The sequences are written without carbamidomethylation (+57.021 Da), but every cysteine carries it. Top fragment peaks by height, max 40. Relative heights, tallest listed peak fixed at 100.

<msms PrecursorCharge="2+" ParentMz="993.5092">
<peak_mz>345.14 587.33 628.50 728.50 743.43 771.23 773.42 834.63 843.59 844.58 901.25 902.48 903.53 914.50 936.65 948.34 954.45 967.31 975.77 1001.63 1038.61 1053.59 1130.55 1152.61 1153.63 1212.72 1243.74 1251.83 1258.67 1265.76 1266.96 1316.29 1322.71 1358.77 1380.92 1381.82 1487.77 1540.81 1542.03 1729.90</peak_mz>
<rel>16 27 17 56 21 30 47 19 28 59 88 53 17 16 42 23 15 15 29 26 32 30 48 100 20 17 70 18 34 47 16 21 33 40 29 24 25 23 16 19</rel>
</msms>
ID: KQELEDLESADQALLQR, 99%
PTMs: none
Theoretical neutral mass: 1985.0065 Da
Precursor error: -1.4 ppm
Bonds covered: 9 of 16
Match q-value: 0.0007
Neutral mass: 1985.004 Da
Residues whose order the peaks leave open: K1-Q2, E3-L4, Q12-R17
Annotation: 1243.74 = y11+, 728.50 = y6+, 1130.55 = y10+, 1358.77 = y12+, 1258.67 = b11+, 843.59 = y7+, 1001.63 = y9+, 1487.77 = y13+, 743.43 = b6+, 1729.90 = y15+, 628.50 = b5+, 914.50 = y8+

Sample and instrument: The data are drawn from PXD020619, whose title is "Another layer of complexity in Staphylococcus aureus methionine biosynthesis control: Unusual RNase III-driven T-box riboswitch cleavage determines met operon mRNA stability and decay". The sample is from Staphylococcus aureus subsp. aureus str. Newman. Cleaved with trypsin. Fragments were measured at unit resolution, so match them within 0.5 m/z.